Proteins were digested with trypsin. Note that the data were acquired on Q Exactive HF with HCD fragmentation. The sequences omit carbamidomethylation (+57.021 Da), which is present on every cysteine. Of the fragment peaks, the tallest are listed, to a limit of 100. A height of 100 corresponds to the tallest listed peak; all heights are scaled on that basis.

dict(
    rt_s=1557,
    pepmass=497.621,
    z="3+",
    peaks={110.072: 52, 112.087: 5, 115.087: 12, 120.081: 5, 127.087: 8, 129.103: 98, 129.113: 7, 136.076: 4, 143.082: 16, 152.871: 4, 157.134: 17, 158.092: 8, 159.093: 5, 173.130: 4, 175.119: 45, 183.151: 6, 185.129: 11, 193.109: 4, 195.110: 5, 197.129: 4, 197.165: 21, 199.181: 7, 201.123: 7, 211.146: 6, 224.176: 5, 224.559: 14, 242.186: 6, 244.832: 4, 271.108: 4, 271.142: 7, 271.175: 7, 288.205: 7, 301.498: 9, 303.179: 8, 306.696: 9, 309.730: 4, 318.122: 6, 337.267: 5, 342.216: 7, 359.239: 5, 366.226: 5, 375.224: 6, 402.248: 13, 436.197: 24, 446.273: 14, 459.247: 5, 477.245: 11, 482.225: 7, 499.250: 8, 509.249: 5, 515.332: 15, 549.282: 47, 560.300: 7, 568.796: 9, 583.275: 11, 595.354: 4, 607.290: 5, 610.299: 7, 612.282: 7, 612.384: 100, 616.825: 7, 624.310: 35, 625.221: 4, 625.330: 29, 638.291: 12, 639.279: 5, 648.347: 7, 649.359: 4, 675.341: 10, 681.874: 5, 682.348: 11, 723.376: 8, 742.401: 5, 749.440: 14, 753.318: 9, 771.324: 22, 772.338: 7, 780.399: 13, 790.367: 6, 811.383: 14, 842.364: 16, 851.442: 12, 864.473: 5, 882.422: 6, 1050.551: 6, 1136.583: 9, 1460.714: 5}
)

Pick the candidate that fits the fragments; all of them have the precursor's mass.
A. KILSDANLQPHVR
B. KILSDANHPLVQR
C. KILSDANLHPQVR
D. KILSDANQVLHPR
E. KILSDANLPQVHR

Answer: B

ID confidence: very high
Identified fragments: 175.119 -> y1 | 303.179 -> y2 | 402.248 -> y3 | 515.332 -> y4 | 612.384 -> y5 | 306.696 -> y5++ | 749.440 -> y6 | 375.224 -> y6++ | 1136.583 -> y10 | 568.796 -> y10++ | 625.330 -> y11++ | 681.874 -> y12++ | 242.186 -> b2 | 742.401 -> b7 | 158.092 -> y1-NH3 | 595.354 -> y5-NH3 | 459.247 -> y8-NH3++ | 616.825 -> y11-NH3++ | 224.176 -> b2-H2O | 110.072 -> Imm-H | 112.087 -> Imm-R-NH3 | 129.113 -> Imm-R
Probable co-eluting peptide: EGRPSEDAVLTCR, 3+, precursor 497.24. Ions: 436.197 -> y3 | 549.282 -> y4 | 648.347 -> y5 | 771.324 -> b7 | 842.364 -> b8